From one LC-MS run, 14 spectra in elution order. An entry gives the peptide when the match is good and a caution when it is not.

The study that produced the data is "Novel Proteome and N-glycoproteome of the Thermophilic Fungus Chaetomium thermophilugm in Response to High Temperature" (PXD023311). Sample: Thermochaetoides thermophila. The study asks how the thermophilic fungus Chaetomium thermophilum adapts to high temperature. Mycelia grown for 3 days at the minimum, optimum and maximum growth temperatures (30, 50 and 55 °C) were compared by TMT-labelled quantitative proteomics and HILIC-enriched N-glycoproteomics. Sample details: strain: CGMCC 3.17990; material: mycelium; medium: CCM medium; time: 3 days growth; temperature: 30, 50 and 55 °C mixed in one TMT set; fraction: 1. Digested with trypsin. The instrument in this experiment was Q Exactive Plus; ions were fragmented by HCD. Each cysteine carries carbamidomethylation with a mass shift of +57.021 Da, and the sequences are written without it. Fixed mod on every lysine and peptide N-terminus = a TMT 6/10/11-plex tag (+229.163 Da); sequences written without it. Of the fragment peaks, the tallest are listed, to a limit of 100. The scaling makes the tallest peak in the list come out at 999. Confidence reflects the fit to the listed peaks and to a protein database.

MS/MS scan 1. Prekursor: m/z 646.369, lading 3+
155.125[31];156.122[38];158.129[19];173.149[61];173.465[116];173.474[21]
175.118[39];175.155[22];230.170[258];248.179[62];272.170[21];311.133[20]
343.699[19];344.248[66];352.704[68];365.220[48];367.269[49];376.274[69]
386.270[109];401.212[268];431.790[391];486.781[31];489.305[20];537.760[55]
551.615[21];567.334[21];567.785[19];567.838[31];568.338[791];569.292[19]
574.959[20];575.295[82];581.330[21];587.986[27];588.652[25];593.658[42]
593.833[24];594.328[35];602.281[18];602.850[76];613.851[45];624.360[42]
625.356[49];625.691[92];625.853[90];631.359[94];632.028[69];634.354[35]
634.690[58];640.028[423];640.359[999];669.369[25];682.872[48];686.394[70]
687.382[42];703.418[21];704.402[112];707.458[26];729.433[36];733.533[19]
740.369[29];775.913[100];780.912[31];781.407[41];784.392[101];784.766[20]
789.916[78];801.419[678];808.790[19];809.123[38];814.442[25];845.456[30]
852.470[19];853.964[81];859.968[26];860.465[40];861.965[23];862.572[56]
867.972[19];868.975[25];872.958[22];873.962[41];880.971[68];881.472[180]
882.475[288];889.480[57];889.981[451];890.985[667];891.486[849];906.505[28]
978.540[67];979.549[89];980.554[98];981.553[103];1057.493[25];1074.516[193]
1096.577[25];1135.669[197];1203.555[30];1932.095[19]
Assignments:
tag ion 230.170
b3++ 343.699
y2++ 367.269
y1 376.274
b1 386.270
b4++ 401.212
y3++ 431.790
y4++ 489.305
b7++ 537.760
y6++ 568.338
b8++ 602.281
y7++ 625.853
precursor-H2O+++ 640.028
precursor-NH3+++ 640.359
b3-NH3 669.369
y8++ 682.872
b3 686.394
y2 733.533
y9++ 775.913
b9++ 780.912
b9++ isotope 781.407
b4-NH3 784.392
b4 801.419
y3 862.572
b7-NH3 1057.493
b7 1074.516
y6 1135.669
b8 1203.555
Hits:
1. RWNN[Deamidated]GTDEKK as its M+1 isotope, 90%
Modified residues: deamidation on N4
Protein match: ATP synthase subunit alpha (CTHT_0073120, G0SHR7)
Taxon: Chaetomium thermophilum

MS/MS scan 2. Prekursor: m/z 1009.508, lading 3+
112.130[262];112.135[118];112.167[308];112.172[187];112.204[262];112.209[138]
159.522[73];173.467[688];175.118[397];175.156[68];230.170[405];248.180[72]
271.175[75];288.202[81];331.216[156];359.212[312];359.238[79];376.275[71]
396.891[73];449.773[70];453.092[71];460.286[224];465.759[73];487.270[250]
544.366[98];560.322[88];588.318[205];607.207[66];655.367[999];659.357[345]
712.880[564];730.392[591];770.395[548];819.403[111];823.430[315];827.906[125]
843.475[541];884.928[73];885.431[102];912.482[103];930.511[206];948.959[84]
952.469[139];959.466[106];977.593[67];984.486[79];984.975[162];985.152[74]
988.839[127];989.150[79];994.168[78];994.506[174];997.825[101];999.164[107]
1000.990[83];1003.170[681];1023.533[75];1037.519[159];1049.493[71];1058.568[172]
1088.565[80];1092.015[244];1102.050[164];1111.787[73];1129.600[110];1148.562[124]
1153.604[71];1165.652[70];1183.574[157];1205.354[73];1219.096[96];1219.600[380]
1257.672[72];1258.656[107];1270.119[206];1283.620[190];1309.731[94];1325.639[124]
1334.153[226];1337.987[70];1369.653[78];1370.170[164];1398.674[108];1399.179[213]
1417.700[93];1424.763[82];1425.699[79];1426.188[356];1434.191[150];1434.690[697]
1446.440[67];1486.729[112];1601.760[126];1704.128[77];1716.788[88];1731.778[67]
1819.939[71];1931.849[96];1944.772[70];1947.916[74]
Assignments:
y1 175.118
tag ion 230.170
y2-NH3 271.175
y2 288.202
a1 331.216
b1 359.212
y3 359.238
y4 460.286
b2 487.270
a3 560.322
b3 588.318
y9++ 655.367
b4 659.357
y10++ 712.880
b5 730.392
y11++ 770.395
y12-NH3++ 819.403
y7 823.430
y12++ 827.906
b6 843.475
y13++ 884.928
y13++ isotope 885.431
b7 930.511
y14++ 948.959
y8 952.469
y15++ 984.486
precursor-H2O+++ 1003.170
b15++ 1037.519
b8 1058.568
y17++ 1092.015
b16++ 1102.050
b9 1129.600
y18++ 1148.562
b17++ 1183.574
b18++ 1219.096
y20++ 1219.600
b10 1257.672
y21++ 1270.119
b19++ 1283.620
y9 1309.731
b20-NH3++ 1325.639
b20++ 1334.153
b21++ 1369.653
b22-NH3++ 1417.700
y10 1424.763
b22++ 1426.188
b12 1486.729
b13 1601.760
b14 1716.788
Hits:
1. EQTAALSQAQNDDDKEYAETALR as its M+1 isotope, 99%
Modified residues: only the fixed ones
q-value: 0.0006
Protein match: Aminoglycoside phosphotransferase domain-containing protein (CTHT_0039690, G0S4C5)
Taxon: Chaetomium thermophilum

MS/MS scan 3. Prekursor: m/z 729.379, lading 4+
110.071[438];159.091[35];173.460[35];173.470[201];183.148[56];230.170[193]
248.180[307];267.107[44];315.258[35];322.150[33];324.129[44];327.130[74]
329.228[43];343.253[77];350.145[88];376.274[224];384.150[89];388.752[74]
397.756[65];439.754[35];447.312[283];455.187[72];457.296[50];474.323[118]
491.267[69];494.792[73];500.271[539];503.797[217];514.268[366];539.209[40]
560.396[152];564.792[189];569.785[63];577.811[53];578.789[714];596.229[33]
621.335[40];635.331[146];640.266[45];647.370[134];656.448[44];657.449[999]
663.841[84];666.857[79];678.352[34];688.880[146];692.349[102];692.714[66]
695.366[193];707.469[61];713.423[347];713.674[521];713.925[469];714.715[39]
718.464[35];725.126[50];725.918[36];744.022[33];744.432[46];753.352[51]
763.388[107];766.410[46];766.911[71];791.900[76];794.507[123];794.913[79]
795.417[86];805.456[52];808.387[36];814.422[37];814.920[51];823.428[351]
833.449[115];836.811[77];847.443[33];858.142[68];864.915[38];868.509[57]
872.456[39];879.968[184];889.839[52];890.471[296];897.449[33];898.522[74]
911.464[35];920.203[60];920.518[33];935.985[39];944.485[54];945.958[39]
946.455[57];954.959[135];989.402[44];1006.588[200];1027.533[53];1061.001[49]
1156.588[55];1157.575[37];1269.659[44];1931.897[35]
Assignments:
imm. H 110.071
imm. W 159.091
tag ion 230.170
internal HE 267.107
internal GHE 324.129
internal PND 327.130
y4++ 329.228
internal PDH 350.145
y1 376.274
internal GPND 384.150
y5++ 397.756
y2 447.312
b3 457.296
y7-H2O++ 494.792
y7++ 503.797
b7++ 514.268
internal PNDPD 539.209
y3 560.396
b8-H2O++ 569.785
b8++ 578.789
b9++ 635.331
b4 647.370
y4 657.449
b10++ 663.841
y10++ 666.857
b11++ 692.349
y11++ 695.366
precursor-NH3++++ 725.126
b20+++ 753.352
b13++ 763.388
y13++ 766.410
y13++ isotope 766.911
b14++ 791.900
y5 794.507
y14++ 794.913
y14++ isotope 795.417
a5 805.456
y15-H2O++ 814.422
y15-NH3++ 814.920
y15++ 823.428
b5 833.449
b6-H2O 872.456
y16++ 879.968
b6 890.471
b16++ 897.449
y17++ 944.485
b17-H2O++ 945.958
b17-NH3++ 946.455
b17++ 954.959
y7 1006.588
b7 1027.533
b19++ 1061.001
b9 1269.659
Hits:
1. VGAW[Trp->Kynurenin]WGHEIGGAAGPNDPDHPIAK, 90%
Modified residues: oxidation to kynurenine on W4
Protein match: lytic cellulose monooxygenase (C4-dehydrogenating) (CTHT_0000930, G0RYX6)
Taxon: Chaetomium thermophilum

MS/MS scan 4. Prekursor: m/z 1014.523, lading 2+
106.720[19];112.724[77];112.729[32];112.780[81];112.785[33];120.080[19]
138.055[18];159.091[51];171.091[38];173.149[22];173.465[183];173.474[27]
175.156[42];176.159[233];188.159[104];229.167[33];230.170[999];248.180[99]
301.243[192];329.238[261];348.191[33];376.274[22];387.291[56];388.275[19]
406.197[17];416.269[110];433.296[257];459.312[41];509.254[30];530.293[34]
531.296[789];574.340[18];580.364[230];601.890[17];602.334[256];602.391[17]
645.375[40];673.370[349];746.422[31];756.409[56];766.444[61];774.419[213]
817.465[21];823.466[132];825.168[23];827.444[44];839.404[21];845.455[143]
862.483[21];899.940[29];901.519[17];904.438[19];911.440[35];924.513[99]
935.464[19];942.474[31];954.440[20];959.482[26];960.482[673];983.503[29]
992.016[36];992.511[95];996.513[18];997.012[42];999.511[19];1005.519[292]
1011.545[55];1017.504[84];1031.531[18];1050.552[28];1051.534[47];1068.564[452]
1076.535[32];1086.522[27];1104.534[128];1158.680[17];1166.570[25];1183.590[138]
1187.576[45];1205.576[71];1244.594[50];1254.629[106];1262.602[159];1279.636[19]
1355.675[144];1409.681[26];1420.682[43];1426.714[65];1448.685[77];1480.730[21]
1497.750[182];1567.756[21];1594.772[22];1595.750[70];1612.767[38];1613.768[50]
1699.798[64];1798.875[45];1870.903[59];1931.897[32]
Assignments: no assignments
Hits: unidentified

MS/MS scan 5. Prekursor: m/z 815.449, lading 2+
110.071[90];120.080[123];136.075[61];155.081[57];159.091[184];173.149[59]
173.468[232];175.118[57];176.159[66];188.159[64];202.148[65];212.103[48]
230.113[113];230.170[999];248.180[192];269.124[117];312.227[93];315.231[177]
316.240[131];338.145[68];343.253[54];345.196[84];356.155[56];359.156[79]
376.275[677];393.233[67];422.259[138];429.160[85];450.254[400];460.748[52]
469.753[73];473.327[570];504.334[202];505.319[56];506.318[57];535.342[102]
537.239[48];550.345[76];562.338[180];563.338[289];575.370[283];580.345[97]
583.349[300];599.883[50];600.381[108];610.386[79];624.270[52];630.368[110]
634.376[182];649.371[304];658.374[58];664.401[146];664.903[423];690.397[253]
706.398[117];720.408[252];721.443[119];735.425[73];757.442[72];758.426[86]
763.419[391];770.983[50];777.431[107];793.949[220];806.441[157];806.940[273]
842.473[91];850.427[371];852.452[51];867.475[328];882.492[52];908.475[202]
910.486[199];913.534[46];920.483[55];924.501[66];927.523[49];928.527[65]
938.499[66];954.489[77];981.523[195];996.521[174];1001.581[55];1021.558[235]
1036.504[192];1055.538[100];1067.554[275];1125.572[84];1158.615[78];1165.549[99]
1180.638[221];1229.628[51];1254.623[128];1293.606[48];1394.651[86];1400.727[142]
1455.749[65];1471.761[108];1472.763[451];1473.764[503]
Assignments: no assignments
Hits: none found

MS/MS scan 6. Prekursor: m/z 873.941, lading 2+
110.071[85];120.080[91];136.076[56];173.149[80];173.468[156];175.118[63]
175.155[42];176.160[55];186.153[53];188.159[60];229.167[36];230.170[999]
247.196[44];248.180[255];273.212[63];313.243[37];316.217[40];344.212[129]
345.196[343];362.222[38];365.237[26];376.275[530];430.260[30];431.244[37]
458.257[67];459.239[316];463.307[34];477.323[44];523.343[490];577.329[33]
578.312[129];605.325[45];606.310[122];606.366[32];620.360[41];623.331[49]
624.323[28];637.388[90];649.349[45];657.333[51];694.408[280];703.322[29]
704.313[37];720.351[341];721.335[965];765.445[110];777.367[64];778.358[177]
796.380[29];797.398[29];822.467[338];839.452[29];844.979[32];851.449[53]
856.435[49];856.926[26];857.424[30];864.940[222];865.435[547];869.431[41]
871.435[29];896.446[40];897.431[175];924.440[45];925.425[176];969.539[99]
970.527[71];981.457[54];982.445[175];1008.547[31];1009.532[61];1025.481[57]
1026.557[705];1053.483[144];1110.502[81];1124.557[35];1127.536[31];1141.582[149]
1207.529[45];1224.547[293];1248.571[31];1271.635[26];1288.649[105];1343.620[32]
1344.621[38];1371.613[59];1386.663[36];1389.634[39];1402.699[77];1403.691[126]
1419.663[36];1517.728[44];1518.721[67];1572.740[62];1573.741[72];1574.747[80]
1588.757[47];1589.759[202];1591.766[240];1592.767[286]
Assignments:
imm. F 120.080
tag ion 230.170
b1 345.196
y1 376.275
a2 431.244
b2 459.239
y2 523.343
a3 578.312
b3 606.310
y3-NH3 620.360
y3 637.388
y4 694.408
b4-H2O 703.322
b4-NH3 704.313
b4 721.335
y5 765.445
b5 778.358
y6 822.467
precursor-H2O++ 864.940
precursor-NH3++ 865.435
a6 897.431
b6 925.425
y7 969.539
b7 982.445
y8-NH3 1009.532
a8 1025.481
y8 1026.557
b8 1053.483
b9 1110.502
y9-NH3 1124.557
y9 1141.582
b10-NH3 1207.529
b10 1224.547
y10-NH3 1271.635
y10 1288.649
a11 1343.620
a11 isotope 1344.621
b11 1371.613
y11 1402.699
y11 isotope 1403.691
Hits:
1. N[Deamidated]NFDGFGAGNFK, 80%
2. NN[Deamidated]FDGFGAGNFK, 20%
Protein match: 4-hydroxyphenylpyruvate dioxygenase (CTHT_0002700, G0RZE7)
Taxon: Chaetomium thermophilum

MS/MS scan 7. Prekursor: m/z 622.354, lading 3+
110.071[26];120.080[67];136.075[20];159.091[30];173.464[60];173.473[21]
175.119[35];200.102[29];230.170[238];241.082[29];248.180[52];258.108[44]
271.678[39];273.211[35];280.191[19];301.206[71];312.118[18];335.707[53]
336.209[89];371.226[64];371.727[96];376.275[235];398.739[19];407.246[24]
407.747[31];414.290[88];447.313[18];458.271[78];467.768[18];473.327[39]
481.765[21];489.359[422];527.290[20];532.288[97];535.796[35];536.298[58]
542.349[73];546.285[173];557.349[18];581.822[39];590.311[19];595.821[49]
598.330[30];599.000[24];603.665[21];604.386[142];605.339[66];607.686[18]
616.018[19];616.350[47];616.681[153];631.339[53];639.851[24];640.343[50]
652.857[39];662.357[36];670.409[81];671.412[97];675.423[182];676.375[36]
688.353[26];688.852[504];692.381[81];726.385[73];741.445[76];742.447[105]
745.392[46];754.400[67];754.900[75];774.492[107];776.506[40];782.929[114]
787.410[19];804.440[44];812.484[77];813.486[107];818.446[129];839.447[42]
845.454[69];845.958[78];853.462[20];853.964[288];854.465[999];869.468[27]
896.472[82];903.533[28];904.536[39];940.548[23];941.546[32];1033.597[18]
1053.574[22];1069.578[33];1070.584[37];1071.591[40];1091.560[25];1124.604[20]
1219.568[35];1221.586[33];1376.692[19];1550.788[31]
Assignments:
tag ion 230.170
a1 273.211
b1 301.206
y1 376.275
b2 414.290
y2 489.359
y7++ 527.290
b3 542.349
y9++ 598.330
y3 604.386
precursor-H2O+++ 616.350
precursor-NH3+++ 616.681
y10++ 662.357
b4 670.409
y4 675.423
y11++ 726.385
b5 741.445
y5 774.492
y12++ 782.929
b6 812.484
b7 940.548
y7 1053.574
b8 1091.560
y8 1124.604
b11 1376.692
Hits:
1. AIQQAAQEVADLK + a sodium ion in place of a proton (+21.982 Da) (site open), 90%
Protein match: fumarate hydratase (CTHT_0012530, G0S168)
Taxon: Chaetomium thermophilum

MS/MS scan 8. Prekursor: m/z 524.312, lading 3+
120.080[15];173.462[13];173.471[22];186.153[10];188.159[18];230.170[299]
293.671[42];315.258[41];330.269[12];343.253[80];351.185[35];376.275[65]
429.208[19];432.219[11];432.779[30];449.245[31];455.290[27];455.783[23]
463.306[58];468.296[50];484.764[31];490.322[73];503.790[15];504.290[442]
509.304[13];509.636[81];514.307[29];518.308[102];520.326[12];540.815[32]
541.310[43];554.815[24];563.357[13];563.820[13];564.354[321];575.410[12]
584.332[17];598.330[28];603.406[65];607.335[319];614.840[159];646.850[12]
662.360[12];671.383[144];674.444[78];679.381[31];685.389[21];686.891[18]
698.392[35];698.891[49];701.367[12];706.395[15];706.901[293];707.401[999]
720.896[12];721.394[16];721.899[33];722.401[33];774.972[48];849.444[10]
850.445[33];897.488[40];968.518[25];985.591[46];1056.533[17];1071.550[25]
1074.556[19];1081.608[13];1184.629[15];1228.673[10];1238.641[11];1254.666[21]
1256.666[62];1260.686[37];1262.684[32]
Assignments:
imm. F 120.080
tag ion 230.170
a1 315.258
b1 343.253
y4++ 351.185
y1 376.275
y6++ 449.245
y2 463.306
y7++ 484.764
b2 490.322
precursor-H2O+++ 518.308
y8++ 541.310
y3 564.354
a3 575.410
b3 603.406
y9++ 614.840
b4 674.444
y4 701.367
y6 897.488
y7 968.518
y8 1081.608
y9 1228.673
Hits:
1. LFLAPVDTSK plus a sodium ion in place of a proton (+21.982 Da), site not determined, 90%
Protein match: Methyltransferase-like protein (CTHT_0029030, G0S816)
Taxon: Chaetomium thermophilum

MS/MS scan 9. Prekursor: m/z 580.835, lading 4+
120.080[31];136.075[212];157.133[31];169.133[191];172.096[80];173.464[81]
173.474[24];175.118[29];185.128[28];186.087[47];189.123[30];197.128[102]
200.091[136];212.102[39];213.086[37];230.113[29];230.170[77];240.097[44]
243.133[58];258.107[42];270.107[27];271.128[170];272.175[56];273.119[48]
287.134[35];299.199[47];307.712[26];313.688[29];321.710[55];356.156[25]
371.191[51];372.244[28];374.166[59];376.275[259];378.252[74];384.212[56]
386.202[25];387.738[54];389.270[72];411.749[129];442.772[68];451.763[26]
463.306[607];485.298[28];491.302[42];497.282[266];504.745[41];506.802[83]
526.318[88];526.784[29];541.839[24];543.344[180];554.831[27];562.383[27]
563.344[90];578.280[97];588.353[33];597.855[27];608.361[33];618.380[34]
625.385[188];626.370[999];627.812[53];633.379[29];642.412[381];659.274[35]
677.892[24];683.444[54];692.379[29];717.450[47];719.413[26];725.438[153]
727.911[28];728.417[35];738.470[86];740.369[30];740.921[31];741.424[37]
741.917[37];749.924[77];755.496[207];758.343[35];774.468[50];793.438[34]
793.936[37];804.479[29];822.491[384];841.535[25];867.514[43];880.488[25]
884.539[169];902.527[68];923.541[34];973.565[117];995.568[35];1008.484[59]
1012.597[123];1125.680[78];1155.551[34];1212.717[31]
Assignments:
imm. F 120.080
y1 175.118
b3 543.344
b4 642.412
b5 755.496
y13-NH3++ 880.488
b6 884.539
Hits:
1. ALEVLEDVGKWAEFVR as its M+1 isotope, 50%

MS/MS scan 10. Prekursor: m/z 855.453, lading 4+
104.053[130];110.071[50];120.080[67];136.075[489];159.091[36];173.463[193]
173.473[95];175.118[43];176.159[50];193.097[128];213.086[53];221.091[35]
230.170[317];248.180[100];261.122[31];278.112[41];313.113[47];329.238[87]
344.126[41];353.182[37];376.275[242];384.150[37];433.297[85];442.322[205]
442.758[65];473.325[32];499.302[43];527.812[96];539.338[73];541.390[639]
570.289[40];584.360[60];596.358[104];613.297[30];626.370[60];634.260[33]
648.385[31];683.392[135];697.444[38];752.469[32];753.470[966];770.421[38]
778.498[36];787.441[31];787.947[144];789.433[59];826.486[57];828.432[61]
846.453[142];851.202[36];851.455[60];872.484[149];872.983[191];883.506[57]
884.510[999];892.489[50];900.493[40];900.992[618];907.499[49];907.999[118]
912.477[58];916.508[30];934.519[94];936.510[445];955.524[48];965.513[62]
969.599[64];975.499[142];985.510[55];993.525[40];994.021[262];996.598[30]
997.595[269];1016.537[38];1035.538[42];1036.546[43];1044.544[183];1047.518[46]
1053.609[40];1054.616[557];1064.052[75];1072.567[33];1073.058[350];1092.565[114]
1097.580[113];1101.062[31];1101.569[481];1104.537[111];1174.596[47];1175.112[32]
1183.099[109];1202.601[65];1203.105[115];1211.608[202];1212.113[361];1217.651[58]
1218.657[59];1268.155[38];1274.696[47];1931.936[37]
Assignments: no assignments
Hits: none found

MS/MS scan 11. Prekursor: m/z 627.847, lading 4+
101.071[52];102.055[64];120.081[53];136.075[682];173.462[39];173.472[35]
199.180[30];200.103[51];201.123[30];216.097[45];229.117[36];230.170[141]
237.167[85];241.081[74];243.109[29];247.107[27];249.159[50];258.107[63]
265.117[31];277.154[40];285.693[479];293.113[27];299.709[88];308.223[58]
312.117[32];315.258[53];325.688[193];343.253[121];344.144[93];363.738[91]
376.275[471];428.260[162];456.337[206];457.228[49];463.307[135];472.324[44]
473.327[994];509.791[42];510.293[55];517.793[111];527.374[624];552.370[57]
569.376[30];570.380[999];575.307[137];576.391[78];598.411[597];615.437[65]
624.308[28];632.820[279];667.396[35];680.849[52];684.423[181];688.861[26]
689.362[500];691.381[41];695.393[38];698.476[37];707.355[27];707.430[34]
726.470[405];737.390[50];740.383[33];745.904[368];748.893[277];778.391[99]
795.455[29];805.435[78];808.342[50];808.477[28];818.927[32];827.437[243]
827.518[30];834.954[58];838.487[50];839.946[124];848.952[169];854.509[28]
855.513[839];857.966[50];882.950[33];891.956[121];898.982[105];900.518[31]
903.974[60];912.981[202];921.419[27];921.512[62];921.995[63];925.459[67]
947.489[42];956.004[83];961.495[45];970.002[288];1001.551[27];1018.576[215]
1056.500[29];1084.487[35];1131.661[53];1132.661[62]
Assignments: no assignments
Hits: no reliable match

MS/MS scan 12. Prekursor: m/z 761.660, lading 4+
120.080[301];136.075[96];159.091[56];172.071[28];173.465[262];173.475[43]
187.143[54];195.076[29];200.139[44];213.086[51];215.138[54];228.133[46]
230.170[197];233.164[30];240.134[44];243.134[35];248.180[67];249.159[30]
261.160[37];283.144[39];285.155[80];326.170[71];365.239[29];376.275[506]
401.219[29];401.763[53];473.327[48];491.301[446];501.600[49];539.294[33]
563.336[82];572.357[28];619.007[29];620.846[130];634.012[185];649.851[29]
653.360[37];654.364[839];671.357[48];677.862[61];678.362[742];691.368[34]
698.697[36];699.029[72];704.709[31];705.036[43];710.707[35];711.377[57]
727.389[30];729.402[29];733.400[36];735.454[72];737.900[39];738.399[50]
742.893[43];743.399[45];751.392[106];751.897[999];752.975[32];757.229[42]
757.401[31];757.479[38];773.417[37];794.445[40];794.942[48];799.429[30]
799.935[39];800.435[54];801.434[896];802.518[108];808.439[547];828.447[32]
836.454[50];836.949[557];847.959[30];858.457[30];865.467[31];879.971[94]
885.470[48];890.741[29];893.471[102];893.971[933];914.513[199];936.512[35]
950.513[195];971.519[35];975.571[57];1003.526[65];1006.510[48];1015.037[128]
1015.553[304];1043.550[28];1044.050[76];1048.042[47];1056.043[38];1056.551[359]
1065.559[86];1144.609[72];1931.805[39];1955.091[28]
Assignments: no assignments
Hits: unidentified

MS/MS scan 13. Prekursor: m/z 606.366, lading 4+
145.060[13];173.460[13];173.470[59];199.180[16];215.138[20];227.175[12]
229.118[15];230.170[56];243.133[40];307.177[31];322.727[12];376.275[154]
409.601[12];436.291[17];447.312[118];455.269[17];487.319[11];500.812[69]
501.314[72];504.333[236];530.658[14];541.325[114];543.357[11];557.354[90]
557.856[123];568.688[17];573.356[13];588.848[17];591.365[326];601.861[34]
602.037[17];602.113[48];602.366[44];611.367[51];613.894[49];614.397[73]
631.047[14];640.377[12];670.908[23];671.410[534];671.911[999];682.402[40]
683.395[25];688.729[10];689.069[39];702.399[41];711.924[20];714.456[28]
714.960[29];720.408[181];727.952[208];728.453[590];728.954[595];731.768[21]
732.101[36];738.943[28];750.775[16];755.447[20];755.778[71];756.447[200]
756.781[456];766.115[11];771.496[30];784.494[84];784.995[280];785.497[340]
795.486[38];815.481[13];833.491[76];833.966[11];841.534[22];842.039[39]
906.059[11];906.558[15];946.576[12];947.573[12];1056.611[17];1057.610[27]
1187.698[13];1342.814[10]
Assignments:
tag ion 230.170
b2++ 322.727
y1 376.275
b4++ 436.291
y2 447.312
b5++ 500.812
b5++ isotope 501.314
y3 504.333
b6++ 557.354
b6++ isotope 557.856
y4-H2O 573.356
y4 591.365
precursor-H2O++++ 601.861
precursor-NH3++++ 602.113
precursor-NH3++++ isotope 602.366
b7++ 613.894
b7++ isotope 614.397
b8++ 682.402
y5-H2O 702.399
y11++ 711.924
y5 720.408
b9++ 738.943
b10++ 795.486
y6-H2O 815.481
y6 833.491
y7 946.576
y7 isotope 947.573
Hits:
1. GKLNELIDIIIESGAK with a sodium ion in place of a proton (+21.982 Da) (unlocalised), 90%
Protein match: 2-nitropropane dioxygenase-like protein (CTHT_0038630, G0S8M6)
Taxon: Chaetomium thermophilum

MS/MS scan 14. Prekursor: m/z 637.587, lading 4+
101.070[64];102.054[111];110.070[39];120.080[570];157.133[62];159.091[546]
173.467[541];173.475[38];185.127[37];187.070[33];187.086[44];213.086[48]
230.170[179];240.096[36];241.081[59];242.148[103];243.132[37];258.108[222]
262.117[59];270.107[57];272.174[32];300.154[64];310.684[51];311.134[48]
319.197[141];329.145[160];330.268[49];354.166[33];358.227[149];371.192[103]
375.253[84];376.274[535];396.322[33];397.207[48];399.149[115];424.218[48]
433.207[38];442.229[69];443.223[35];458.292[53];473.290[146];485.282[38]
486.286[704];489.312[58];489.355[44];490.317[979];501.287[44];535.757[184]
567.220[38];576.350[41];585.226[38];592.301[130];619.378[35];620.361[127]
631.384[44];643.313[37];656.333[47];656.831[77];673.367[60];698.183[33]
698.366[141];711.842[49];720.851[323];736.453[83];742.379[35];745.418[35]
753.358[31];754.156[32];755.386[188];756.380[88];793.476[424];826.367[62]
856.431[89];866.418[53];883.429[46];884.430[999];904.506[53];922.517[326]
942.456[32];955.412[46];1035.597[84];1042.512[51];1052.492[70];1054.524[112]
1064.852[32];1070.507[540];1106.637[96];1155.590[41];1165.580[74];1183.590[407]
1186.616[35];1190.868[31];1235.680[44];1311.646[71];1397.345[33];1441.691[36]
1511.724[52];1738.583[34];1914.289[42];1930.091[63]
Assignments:
imm. Q 101.070
imm. E 102.054
imm. F 120.080
internal AI-CO 157.133
imm. W 159.091
internal AI 185.127
internal GE 187.070
internal PN[Deamidated] 213.086
tag ion 230.170
internal QE-H2O 240.096
internal LQ 242.148
internal IE 243.132
internal QE 258.108
internal FN 262.117
internal PN[Deamidated]G 270.107
internal IEG 300.154
y3-NH3++ 310.684
internal QEA-H2O 311.134
y3++ 319.197
internal QEA 329.145
b1 358.227
internal LQE 371.192
y1 376.274
internal PN[Deamidated]GE 399.149
internal EGVF 433.207
internal LQEA 442.229
a2 458.292
y2-NH3 473.290
b2 486.286
y2 490.317
internal PN[Deamidated]GEW 585.226
y3-H2O 619.378
y3-NH3 620.361
y10-H2O++ 673.367
b4 698.366
y4 736.453
b5 755.386
y5 793.476
a6 856.431
b6-H2O 866.418
b6 884.430
y6-H2O 904.506
y6 922.517
y7 1035.597
a7 1042.512
b7-H2O 1052.492
b7 1070.507
y8 1106.637
a8 1155.590
b8-H2O 1165.580
b8 1183.590
y9 1235.680
b9 1311.646
b11 1511.724
Hits:
1. QQPN[Deamidated]GEWLQEAIEGVFNK as its M+1 isotope, 90%
Modified residues: deamidation on N4
Protein match: Terpene cyclase/mutase family member (CTHT_0027770, G0S783)
Taxon: Chaetomium thermophilum